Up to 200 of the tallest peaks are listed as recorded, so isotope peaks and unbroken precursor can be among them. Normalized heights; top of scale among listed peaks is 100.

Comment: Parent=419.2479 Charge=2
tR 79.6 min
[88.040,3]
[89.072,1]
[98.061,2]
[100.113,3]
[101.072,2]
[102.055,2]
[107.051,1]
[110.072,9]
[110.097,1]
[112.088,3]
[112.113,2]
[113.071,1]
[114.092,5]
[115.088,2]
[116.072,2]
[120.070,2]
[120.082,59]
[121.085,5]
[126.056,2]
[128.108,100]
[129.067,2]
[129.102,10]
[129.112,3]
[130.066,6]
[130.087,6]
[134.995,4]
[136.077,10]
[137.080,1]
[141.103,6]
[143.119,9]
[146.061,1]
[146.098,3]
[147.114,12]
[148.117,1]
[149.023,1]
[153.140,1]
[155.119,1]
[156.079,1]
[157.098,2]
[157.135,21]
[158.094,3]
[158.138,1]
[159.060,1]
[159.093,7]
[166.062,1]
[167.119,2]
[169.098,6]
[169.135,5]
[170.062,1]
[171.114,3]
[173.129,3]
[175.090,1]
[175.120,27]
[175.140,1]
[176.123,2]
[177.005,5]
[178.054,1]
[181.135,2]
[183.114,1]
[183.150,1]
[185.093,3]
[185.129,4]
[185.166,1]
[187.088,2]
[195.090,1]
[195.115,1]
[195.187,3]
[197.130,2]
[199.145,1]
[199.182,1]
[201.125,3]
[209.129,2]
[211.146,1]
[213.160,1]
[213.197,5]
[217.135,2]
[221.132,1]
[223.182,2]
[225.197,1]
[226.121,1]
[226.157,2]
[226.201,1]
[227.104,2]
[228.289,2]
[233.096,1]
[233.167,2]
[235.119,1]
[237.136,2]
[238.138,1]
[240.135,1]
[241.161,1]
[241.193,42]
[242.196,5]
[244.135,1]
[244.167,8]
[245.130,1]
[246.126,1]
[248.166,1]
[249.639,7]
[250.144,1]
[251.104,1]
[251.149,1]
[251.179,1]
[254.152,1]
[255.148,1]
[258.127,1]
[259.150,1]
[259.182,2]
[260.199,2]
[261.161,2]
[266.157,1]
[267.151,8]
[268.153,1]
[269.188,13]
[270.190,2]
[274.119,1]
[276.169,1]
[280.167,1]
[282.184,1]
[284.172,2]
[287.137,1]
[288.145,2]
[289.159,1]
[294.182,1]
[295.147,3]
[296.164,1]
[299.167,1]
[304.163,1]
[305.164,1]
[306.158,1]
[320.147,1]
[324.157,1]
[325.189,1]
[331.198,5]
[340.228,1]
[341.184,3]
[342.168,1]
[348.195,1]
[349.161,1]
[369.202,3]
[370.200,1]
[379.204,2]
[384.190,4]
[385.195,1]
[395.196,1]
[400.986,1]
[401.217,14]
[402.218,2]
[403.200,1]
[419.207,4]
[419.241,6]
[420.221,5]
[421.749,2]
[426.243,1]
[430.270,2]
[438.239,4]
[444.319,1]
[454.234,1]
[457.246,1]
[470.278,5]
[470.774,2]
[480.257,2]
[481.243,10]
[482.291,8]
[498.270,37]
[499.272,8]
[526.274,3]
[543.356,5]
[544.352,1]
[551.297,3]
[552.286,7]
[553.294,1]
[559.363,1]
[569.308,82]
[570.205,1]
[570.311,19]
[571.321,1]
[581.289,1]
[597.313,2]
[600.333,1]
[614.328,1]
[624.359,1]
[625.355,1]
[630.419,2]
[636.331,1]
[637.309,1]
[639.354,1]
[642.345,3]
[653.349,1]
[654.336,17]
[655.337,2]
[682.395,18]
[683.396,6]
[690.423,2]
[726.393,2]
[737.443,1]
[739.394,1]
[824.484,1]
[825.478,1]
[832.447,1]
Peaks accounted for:
147.11	y1
244.17	y2
331.20	y3
430.27	y4
543.36	y5
690.42	y6
295.15	b2
129.10	y1-H2O
130.09	y1-NH3
226.16	y2-H2O
267.15	a2
120.08	immonium F
121.09	immonium F isotope
148.12	y1 isotope
268.15	a2 isotope
Match: FFIVSPK, 99%
PTMs: none
Chemical formula: C43H64N8O9
Calculated mass: 836.4796 Da
Error: +1.9 ppm
Explained intensity: 14%
Cleavages seen: 6 of 6
Protein: RING-type domain-containing protein (101737708, A0A8R1WH28)
Measured neutral mass: 836.481 Da

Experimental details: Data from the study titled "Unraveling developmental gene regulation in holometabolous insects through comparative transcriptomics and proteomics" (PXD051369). Organism(s): Bombyx mori. Conditions of this sample: material: whole animal; time: egg, freshly laid (white); stage: egg. Peptides were generated by digestion with trypsin. Mass spectrometer Orbitrap Exploris 480, fragmentation HCD.